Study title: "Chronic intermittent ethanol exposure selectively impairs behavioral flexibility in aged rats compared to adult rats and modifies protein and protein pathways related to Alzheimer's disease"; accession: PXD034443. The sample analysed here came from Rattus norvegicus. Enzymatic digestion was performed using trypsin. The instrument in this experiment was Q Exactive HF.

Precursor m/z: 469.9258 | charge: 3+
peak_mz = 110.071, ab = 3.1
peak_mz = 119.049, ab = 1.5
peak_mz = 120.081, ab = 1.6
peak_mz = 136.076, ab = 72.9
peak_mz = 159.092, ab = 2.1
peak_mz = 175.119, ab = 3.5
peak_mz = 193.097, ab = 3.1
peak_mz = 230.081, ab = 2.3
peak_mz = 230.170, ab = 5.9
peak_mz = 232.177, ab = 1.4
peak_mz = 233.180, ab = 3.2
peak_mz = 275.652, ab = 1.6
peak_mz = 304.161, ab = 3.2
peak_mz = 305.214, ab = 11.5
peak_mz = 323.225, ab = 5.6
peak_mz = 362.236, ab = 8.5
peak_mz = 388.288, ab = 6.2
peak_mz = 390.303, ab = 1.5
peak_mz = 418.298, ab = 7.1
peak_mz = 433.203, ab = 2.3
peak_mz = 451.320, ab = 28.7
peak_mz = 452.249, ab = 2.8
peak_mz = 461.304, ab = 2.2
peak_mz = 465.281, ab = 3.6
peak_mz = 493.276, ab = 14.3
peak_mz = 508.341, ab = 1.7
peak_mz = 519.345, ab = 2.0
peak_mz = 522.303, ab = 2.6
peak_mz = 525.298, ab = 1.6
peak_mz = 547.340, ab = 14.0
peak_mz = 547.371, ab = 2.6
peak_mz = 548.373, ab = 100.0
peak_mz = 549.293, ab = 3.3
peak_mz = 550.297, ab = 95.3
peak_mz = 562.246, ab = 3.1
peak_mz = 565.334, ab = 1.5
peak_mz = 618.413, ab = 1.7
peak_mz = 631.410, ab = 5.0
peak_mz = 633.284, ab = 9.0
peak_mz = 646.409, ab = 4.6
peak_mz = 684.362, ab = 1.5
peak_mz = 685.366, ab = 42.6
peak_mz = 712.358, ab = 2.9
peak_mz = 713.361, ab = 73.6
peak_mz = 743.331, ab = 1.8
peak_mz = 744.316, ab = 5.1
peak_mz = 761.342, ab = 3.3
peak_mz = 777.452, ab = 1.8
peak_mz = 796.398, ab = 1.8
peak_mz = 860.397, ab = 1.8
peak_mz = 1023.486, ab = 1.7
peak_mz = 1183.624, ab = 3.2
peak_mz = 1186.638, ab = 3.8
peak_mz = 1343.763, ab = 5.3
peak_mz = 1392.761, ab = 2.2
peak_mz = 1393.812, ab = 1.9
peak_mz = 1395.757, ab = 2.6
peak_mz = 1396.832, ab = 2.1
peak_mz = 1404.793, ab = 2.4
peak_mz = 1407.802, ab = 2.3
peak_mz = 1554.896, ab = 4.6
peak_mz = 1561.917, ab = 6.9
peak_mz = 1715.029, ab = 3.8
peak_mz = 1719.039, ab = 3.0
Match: [TMTpro]-GMGYM[Oxidation]PK[TMTpro] (confidence 0.99)
Mods: a TMTpro tag on the N-terminus, oxidation on M5 and a TMTpro tag on K7
Elemental formula: C50[13C]14H104N10[15N]4O16S2
Calculated mass: 1406.7547 Da
Precursor error: +0.6 ppm
Intensity explained: 73%
Backbone bonds with an ion: 6 of 6
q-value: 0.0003
Fragment matches: 451.320 y1 +K[TMTpro], 548.373 y2 +P, 362.236 b1 +[TMTpro]-G, 493.276 b2 +M, 550.297 b3 +G, 713.361 b4 +Y, 860.397 b5 +M[Oxidation], 631.410 y3-CH4SO, 796.398 b5-CH4SO, 465.281 a2, 522.303 a3, 685.366 a4, 136.076 imm(Y), 305.214 cleaved tag